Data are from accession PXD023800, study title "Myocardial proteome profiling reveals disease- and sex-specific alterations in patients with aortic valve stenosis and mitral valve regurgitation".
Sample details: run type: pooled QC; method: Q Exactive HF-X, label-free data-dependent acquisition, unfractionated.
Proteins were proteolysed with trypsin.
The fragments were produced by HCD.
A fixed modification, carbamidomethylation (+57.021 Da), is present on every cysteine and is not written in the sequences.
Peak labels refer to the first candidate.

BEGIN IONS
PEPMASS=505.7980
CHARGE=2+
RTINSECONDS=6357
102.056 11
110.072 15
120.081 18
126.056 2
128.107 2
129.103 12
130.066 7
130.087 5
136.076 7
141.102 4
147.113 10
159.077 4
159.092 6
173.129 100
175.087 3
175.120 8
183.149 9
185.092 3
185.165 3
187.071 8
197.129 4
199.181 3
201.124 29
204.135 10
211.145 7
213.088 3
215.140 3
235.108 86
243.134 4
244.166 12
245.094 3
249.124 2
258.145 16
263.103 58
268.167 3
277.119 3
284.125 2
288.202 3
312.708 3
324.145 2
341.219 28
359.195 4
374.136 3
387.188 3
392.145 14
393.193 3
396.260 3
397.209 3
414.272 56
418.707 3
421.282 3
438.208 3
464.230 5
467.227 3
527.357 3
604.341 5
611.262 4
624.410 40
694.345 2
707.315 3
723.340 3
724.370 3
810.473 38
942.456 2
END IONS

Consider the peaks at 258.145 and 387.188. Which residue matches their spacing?
Gap of 129.043 observed, consistent with residue mass 129.043 for glutamate (E).

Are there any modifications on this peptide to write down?
No, nothing to report.

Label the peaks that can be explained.
173.129 a2
414.272 y4
624.410 y6
810.473 y8
201.124 b2
258.145 b3
129.103 y1-H2O
102.056 imm E
204.135 y2
147.113 y1
183.149 PL-CO internal
187.071 GE internal
211.145 PL internal
130.087 y1-NH3
159.077 GE-CO internal
359.195 a4
396.260 y4-H2O
387.188 b4
312.708 y6 2+
421.282 PLPI internal
527.357 y5
268.167 PIG internal
397.209 LGEP internal
284.125 GEP internal

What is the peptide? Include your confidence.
{"SLGEPLPIGK": "99%"}